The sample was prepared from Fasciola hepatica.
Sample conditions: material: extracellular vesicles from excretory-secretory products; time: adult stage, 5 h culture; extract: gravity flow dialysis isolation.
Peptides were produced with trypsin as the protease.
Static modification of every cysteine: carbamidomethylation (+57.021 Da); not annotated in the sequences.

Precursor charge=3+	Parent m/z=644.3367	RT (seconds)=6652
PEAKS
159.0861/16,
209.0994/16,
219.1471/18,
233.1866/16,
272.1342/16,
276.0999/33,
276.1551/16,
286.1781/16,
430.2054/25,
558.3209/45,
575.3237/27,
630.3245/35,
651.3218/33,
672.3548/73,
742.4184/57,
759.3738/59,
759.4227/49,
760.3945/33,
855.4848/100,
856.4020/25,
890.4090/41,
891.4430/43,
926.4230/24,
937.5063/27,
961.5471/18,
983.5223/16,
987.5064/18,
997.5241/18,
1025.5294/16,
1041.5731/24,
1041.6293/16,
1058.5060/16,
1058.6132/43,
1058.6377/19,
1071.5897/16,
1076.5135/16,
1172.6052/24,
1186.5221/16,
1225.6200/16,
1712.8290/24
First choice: EGVKGTLGIWMSPADLEK
Estimated confidence: 0.90
Calculated monoisotopic mass: 1929.9870 Da
Intensity explained: 36%
Cleavages seen: 6 of 17
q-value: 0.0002
From protein: phosphoenolpyruvate carboxykinase (GTP) (D915_000563, A0A4E0RNQ1)
Protein's organism: Fasciola hepatica
Residues whose order the peaks leave open: E1-G8, P13-L16, E17-K18
Interpreted peaks: y2 276.1551; b12 2+ 630.3245; y6 672.3548; b8 742.4184; y7 759.3738; b9 855.4848; b10 1041.5731; y9-H2O 1058.5060; y9 1076.5135; b11 1172.6052